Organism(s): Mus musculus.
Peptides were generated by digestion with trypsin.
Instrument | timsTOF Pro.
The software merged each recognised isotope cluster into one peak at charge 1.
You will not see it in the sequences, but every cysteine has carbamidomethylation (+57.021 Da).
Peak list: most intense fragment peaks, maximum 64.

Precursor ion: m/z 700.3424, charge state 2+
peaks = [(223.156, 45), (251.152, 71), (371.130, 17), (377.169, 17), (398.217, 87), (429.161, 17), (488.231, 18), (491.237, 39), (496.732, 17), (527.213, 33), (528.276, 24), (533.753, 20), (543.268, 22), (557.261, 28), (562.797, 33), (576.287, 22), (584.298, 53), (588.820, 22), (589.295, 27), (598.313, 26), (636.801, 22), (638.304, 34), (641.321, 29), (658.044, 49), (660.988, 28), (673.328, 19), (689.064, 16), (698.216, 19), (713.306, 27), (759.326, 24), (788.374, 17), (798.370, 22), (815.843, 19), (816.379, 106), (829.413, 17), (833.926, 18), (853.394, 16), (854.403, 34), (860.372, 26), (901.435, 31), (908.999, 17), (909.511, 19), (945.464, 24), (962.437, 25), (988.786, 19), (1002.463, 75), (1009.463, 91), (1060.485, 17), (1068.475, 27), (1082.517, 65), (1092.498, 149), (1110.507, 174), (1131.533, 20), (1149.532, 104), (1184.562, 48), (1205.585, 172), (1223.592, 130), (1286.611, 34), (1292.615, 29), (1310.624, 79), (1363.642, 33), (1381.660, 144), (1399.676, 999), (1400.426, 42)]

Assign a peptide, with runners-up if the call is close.
HIFWGSGSHTLSA (confident, 99%)

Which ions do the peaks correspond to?
223.16 → a2
251.15 → b2
398.22 → b3
528.28 → y5
584.30 → b4
641.32 → b5
798.37 → y9-H2O
816.38 → y9
1002.46 → y10
1009.46 → b9
1082.52 → a10
1092.50 → b10-H2O
1110.51 → b10
1149.53 → y11
1205.59 → b11-H2O
1223.59 → b11
1292.62 → b12-H2O
1310.62 → b12
1399.68 → p

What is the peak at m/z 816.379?
The ion at m/z 816.379 is y9, corresponding to the last 9 residues (GSGSHTLSA), charge 1+.

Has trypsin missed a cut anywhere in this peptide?
No.

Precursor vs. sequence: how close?
Calculation gives m/z 700.3413, hence an error of +1.6 ppm.